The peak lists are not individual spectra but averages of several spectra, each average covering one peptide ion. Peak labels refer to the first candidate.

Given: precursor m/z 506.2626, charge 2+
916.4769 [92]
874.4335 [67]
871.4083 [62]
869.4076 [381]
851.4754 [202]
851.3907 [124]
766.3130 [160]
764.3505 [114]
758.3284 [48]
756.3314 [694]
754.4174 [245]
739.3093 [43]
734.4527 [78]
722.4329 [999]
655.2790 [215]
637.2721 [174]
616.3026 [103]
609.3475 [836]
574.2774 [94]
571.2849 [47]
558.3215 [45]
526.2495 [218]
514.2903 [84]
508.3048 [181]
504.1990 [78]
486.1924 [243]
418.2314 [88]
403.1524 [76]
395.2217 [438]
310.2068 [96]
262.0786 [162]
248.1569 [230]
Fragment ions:
- 248.16: y2
- 262.08: a2
- 395.22: y3
- 403.15: b3
- 486.19: b4-H2O
- 504.20: b4
- 508.30: y4
- 609.35: y5
- 722.43: y6
- 764.35: b6
- 851.48: y7
Interpretation: C[Carbamidomethyl]EITLFTK - 99%
Modified residues: carbamidomethylation on C1
Chemical formula: C45H74N10O14S
Share of listed intensity explained: 53%
Residues the ladder does not order: T7-K8

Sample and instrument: The biological source of the sample is Zea mays. The method of fragmentation was CID.